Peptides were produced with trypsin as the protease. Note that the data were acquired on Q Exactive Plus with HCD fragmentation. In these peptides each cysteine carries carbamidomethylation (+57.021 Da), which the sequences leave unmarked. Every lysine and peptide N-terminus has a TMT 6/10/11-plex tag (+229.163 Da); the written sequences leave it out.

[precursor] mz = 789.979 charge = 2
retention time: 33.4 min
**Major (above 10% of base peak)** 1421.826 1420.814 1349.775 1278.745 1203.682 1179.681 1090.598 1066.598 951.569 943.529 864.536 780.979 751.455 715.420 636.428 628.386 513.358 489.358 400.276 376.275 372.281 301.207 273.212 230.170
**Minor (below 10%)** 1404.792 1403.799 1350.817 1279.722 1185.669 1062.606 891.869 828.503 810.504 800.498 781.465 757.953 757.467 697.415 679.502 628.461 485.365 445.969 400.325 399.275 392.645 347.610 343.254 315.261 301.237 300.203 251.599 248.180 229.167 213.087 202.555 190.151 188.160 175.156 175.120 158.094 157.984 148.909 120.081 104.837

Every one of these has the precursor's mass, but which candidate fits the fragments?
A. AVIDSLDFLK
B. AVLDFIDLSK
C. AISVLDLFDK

The answer is AVIDSLDFLK, option A.

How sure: 99%
Ions assigned:
tag ion 230.17
y3 636.43
b7 943.53
b4 628.39
b1 301.21
y1 376.28
b2 400.28
y6 951.57
y8 1179.68
y7 1066.60
b3 513.36
b5 715.42
y4 751.46
a1 273.21
a2 372.28
b8 1090.60
y2 489.36
y9 1278.75
b9 1203.68
parent-18^2 780.98
y5 864.54
b6 828.50
imm(F) 120.08
a3 485.37
a8 1062.61
b9-18 1185.67
parent-17^2 781.47